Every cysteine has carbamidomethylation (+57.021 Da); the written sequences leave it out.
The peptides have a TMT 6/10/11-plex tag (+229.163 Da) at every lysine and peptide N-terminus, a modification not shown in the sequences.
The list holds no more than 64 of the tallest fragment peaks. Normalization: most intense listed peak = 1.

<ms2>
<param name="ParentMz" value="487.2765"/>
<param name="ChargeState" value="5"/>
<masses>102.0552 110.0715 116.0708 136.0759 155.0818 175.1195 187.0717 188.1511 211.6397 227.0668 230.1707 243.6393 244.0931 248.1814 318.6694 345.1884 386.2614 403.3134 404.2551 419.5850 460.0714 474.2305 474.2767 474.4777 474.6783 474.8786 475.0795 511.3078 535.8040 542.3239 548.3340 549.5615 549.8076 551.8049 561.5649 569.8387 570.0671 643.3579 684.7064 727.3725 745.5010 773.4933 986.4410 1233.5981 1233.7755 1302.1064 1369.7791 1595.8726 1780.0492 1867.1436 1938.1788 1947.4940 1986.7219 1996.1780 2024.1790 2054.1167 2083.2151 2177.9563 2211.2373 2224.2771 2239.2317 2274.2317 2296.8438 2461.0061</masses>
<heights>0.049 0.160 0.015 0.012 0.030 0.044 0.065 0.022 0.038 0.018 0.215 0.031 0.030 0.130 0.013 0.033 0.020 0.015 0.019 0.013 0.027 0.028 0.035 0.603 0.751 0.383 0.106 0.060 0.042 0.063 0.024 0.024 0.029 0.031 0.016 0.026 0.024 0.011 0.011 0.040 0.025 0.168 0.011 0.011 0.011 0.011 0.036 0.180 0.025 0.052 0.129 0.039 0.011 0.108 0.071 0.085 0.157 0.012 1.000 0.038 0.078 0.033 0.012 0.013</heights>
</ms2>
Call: KGEPEREKPGVESM[Oxidation]R, probability 60%
Peak annotations: {"y1": 175.1195, "b3": 773.4933, "b12": 2024.1790, "y3-CH4SO": 345.1884, "y4-CH4SO": 474.2305, "y7-CH4SO": 727.3725, "y10-CH4SO": 1369.7791, "y12-CH4SO": 1595.8726, "b6-NH3++": 569.8387, "a3": 745.5010, "a12": 1996.1780, "prec-CH4SO^5": 474.4777, "immonium E": 102.0552, "whole tag": 230.1707, "prec-CH4SO^5 isotope": 474.6783, "prec-CH4SO^5 2nd isotope": 474.8786, "prec-CH4SO^5 3rd isotope": 475.0795}

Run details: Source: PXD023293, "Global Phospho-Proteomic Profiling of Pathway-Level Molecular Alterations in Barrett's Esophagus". The origin of the sample is Homo sapiens. Experimental condition: material: esophageal biopsy; multiplexed: Barrett's esophagus, paired adjacent normal and non-Barrett's control biopsies. Proteins were cut into peptides with trypsin. The spectra were recorded on Q Exactive HF-X. Peaks come from MaxQuant's processed lists, in which most multiply charged fragments are given as 1+.